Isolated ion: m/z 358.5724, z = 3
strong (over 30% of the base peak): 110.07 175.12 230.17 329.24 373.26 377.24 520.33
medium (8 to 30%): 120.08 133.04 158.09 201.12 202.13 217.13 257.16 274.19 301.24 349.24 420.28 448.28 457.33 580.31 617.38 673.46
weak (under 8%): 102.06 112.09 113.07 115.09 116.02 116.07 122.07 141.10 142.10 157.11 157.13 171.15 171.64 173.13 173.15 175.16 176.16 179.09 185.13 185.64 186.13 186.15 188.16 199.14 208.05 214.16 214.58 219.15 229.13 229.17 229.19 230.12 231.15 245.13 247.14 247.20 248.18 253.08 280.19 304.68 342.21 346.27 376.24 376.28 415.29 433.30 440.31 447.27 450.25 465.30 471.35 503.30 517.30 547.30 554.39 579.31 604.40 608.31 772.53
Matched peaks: [(175.12, "y1+ +R"), (274.19, "y2+ +V"), (373.26, "y3+ +V"), (520.33, "y4+ +F"), (617.38, "y5+ +P"), (457.33, "b2+ +VK[TMT6plex]"), (554.39, "b3+ +P"), (157.11, "y1-H2O+"), (158.09, "y1-NH3+"), (257.16, "y2-NH3+"), (503.30, "y4-NH3+"), (440.31, "b2-NH3+"), (112.09, "imm(R-NH3)"), (120.08, "imm(F)"), (230.17, "whole tag")]
Assignment: VK[TMT6plex]PFVVR, probability 0.99
Mods: a TMT 6/10/11-plex tag on K2
Error: -0.6 ppm
Intensity explained: 40%
Bonds covered: 5 of 6
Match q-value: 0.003
Order not shown by the fragments: V1-K2

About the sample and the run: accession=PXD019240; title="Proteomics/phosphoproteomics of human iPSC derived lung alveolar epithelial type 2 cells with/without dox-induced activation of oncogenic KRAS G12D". The sample is from Homo sapiens. Sample details: strain: iPSC line with NKX2-1 GFP and SFTPC tdTomato reporters; material: iPSC-derived alveolar epithelial type 2 cells; genotype: doxycycline-inducible KRAS G12D in AAVS1; extract: whole proteome; tmt mix: doxycycline vs vehicle. The digest was prepared with trypsin. For these measurements the instrument was Q Exactive HF-X. Charge deconvolution was applied to those fragments whose charge was readable.